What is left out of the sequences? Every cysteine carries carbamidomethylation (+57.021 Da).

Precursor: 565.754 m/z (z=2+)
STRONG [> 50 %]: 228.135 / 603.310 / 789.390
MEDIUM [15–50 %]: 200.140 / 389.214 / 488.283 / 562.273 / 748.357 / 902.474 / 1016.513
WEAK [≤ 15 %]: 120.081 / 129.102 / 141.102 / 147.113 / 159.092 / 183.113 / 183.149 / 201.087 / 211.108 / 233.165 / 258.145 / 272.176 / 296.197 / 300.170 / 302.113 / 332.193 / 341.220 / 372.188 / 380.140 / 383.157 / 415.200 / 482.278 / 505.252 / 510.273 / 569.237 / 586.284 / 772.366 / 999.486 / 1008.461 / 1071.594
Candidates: {"[-17.0265]-QAAEWGGWSR": 0.90}
Mods: cyclisation to pyroglutamate on the N-terminus; Chemical formula: C51H67N15O15; Theoretical neutral mass: 1129.4941 Da; Species: Trichoplusia ni; Stretches of unproven order: Q1-E4, G7-R10
Fragment assignments:
159.09  immonium W
383.16  b4
505.25  y4
562.27  y5
569.24  b5
748.36  y6

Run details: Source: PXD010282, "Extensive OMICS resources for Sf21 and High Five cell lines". Organisms in this study: Spodoptera frugiperda and Trichoplusia ni. The sample: strain: High Five; material: cells; extract: tryptic peptides, high pH reversed-phase prefractionated; method: MaxQuant Andromeda peak list, HCD FTMS. The digest was prepared with trypsin. The peak lists were processed by MaxQuant, which moves fragments of known charge to their 1+ m/z.